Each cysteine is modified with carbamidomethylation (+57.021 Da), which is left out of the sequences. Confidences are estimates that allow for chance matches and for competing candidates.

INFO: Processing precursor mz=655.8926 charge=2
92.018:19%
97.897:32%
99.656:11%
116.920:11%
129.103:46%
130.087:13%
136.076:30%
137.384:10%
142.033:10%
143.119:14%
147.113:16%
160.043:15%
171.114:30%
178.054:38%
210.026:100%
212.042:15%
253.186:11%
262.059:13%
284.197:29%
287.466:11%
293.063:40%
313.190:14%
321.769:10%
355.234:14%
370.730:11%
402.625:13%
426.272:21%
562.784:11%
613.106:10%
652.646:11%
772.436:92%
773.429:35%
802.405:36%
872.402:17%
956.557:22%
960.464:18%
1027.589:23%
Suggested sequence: AVLAAIPNSQKAK
How sure: 0.99
Also possible: none close
Mods: none
Chemical formula: C58H103N17O17
Theoretical neutral mass: 1309.7718 Da
Share of listed intensity explained: 37%
Backbone bonds with an ion: 6 of 12
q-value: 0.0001
Peak annotations: [(129.103, "y1-H2O+"), (130.087, "y1-NH3+"), (143.119, "a2+"), (147.113, "y1+"), (171.114, "b2+"), (284.197, "b3+"), (355.234, "b4+"), (426.272, "b5+"), (772.436, "y7+"), (956.557, "y9+"), (1027.589, "y10+")]

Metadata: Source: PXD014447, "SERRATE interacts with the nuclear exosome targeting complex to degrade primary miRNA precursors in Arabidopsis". The sample material stems from Arabidopsis thaliana. Protease: trypsin. Instrument for these spectra: Q Exactive.